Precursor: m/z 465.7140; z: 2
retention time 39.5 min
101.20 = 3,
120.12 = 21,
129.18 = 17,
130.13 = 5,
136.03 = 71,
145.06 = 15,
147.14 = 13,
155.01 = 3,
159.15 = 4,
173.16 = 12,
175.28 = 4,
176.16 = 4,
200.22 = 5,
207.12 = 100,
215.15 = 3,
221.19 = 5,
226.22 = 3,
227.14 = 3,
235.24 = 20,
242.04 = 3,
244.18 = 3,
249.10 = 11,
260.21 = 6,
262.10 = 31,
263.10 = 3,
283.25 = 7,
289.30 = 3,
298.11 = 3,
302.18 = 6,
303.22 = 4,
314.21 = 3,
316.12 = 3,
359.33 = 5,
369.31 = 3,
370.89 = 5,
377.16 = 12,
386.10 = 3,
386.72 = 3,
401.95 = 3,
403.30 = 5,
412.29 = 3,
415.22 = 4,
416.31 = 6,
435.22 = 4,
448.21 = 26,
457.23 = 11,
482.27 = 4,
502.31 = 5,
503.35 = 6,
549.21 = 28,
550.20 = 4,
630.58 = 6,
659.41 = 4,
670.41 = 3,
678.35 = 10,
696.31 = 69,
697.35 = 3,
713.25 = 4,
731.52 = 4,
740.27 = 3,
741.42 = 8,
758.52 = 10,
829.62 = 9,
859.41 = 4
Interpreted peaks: [(147.14, "y1"), (262.10, "y2"), (377.16, "y3"), (448.21, "y4"), (549.21, "y5"), (696.31, "y6"), (859.41, "y7"), (235.24, "b2"), (129.18, "y1-H2O"), (244.18, "y2-H2O"), (678.35, "y6-H2O"), (207.12, "a2"), (120.12, "F immonium"), (136.03, "Y immonium"), (550.20, "y5 M+1"), (697.35, "y6 M+1")]
Match: AYFTADDK (0.99)
Modifications: none
Molecular formula: C42H59N9O15
Calculated monoisotopic mass: 929.4131 Da
Intensity explained: 64%
Bonds covered: 7 of 7
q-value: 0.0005
Protein: Putative tail sheath protein (SPN3US_0256, G5DEZ9)
Protein's organism: Salmonella phage

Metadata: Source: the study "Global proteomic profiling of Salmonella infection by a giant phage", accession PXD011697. The sample was prepared from Salmonella phage SPN3US. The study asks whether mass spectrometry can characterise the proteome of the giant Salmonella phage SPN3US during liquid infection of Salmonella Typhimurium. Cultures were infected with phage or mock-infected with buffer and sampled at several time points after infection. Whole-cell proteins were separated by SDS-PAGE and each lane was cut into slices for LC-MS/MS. Sample details: material: cells; medium: M9CA medium with glucose. The protease used was trypsin. Spectra were acquired on Orbitrap Fusion Lumos. Low-resolution MS/MS; allow 0.5 m/z on fragment masses.